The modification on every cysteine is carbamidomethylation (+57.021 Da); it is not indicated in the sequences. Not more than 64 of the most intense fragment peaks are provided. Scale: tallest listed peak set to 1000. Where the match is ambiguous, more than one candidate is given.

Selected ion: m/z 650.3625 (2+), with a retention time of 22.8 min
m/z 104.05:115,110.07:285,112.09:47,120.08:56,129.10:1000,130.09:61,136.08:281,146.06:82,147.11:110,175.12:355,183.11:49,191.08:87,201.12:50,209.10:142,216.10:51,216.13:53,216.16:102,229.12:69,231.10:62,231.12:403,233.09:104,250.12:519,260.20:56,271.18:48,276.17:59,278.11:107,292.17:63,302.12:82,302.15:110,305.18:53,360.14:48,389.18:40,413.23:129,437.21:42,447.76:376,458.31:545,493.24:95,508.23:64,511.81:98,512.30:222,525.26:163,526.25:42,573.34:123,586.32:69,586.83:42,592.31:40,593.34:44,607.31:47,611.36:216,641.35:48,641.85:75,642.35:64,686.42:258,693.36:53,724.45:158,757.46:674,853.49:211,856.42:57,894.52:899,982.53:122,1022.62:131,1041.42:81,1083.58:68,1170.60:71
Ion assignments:
110.07  imm(H)
112.09  imm(R-NH3)
136.08  imm(Y)
175.12  y1
201.12  internal ID-CO
209.10  internal HA
229.12  internal ID
250.12  a2
271.18  y2-NH3
278.11  b2
292.17  internal YK
389.18  b3-NH3
447.76  y8^2
458.31  y4
511.81  y9^2
525.26  b4-H2O
573.34  y5
593.34  y10^2
641.35  p-H2O^2
641.85  p-NH3^2
686.42  y6
757.46  y7
894.52  y8
1022.62  y9
ID: NYKHAIDGLIR [very high]
Modified residues: none
Chemical formula: C58H94N18O16
Matched intensity: 54%
Backbone bonds with an ion: 8 of 10
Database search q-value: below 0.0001
Protein's organism: Echinococcus multilocularis
Observed mass: 1298.710 Da
Residues whose order the peaks leave open: G8-I10
Looks chimeric with: MSTEELVVHTR (2+), giving y2 276.17, y3 413.23, y4 512.30, y5 611.36, y6 724.45, y7 853.49, y8 982.53, y9 1083.58

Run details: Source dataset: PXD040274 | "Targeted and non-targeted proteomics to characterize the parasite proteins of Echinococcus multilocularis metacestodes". Material from Echinococcus multilocularis was analysed. Experimental condition: material: metacestode vesicle tissue; method: nanoLC C18, Q Exactive, data-dependent label-free. Digestion of the proteins employed trypsin. Frag. method: HCD.